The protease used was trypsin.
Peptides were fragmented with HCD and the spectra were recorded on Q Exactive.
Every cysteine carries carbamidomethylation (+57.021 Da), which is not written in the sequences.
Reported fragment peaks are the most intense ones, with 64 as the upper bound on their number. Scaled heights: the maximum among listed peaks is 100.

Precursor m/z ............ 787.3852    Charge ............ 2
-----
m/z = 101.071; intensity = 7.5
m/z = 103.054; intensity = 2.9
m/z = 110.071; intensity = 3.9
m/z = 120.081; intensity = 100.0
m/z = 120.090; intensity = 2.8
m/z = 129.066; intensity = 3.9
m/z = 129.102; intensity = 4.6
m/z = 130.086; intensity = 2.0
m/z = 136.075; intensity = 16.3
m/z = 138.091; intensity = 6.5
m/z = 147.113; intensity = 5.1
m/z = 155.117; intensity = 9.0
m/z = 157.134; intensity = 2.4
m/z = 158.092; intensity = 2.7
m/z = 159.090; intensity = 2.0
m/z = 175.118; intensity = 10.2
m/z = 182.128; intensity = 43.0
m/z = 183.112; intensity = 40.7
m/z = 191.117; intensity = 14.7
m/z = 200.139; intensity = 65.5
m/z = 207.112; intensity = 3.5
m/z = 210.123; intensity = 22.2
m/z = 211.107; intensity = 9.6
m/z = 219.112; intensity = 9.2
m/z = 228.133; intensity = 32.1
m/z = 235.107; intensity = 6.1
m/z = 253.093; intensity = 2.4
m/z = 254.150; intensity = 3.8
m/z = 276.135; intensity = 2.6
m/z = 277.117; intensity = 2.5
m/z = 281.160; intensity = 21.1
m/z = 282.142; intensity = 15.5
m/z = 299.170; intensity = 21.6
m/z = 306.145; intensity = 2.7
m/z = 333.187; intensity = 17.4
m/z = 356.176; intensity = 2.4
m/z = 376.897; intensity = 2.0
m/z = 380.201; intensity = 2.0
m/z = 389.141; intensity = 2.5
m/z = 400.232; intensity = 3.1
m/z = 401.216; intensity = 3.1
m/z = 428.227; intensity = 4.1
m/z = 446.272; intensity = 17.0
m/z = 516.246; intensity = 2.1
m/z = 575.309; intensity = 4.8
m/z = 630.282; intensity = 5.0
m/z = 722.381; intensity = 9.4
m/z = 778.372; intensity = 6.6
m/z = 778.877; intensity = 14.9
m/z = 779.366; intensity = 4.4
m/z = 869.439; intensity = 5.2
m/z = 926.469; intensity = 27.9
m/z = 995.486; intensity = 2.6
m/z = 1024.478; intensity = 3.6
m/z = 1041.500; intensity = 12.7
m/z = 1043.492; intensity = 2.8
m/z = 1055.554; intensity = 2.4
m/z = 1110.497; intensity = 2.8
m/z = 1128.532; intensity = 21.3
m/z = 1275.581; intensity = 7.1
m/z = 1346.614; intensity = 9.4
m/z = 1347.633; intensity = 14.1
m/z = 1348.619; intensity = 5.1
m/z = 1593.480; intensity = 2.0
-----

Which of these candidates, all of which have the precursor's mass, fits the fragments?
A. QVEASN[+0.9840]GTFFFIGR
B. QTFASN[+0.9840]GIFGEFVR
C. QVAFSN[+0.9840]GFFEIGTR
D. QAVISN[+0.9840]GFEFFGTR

It's C: QVAFSN[+0.9840]GFFEIGTR.

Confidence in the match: 0.99
Peak assignments: 101.07 -> a1; 120.08 -> imm(F); 158.09 -> y1-17; 175.12 -> y1; 191.12 -> int. AF-28; 200.14 -> a2; 207.11 -> int. FS-28; 210.12 -> b2-18; 211.11 -> b2-17; 219.11 -> int. AF; 228.13 -> b2; 235.11 -> int. FS; 277.12 -> int. FE; 281.16 -> b3-18; 282.14 -> b3-17; 299.17 -> b3; 306.15 -> int. AFS; 333.19 -> y3; 428.23 -> b4-18; 446.27 -> y4; 516.25 -> b5-17; 575.31 -> y5; 630.28 -> b6-18; 722.38 -> y6; 778.37 -> precursor-18^2+; 778.88 -> precursor-17^2+; 869.44 -> y7; 926.47 -> y8; 1024.48 -> y9-17; 1041.50 -> y9; 1110.50 -> b10-18; 1128.53 -> y10; 1275.58 -> y11; 1346.61 -> y12